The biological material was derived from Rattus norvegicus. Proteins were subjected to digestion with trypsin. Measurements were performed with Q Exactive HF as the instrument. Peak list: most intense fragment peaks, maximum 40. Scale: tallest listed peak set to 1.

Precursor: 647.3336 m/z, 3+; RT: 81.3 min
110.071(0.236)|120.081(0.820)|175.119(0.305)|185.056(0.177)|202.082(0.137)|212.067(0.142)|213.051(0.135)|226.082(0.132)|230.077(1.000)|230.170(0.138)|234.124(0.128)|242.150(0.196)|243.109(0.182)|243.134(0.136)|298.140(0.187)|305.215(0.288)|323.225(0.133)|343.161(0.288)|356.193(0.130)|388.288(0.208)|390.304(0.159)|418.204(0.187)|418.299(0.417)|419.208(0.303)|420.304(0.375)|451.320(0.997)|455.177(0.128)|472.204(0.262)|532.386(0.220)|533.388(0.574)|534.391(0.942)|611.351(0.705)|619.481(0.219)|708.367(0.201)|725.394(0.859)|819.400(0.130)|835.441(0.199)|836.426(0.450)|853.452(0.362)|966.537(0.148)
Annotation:
451.320: y1
611.351: y2
725.394: y3
853.452: y4
966.537: y5
230.077: b2
343.161: b3
472.204: b4
708.367: y3-NH3
835.441: y4-H2O
836.426: y4-NH3
212.067: b2-H2O
213.051: b2-NH3
455.177: b4-NH3
202.082: a2
242.150: int. LQ
243.109: int. QN
243.134: int. LE
356.193: int. LQN
120.081: immonium F
305.215: intact tag
Best hit: DNLELQNFLQNC(+57.02)K(+304.21)
Match confidence: confident
Modified residues: carbamidomethylation on C12 and a TMTpro tag on K13; Explained intensity: 60%; Cleavages seen: 8 of 12; Residues whose order the peaks leave open: D1-N2, L5-F8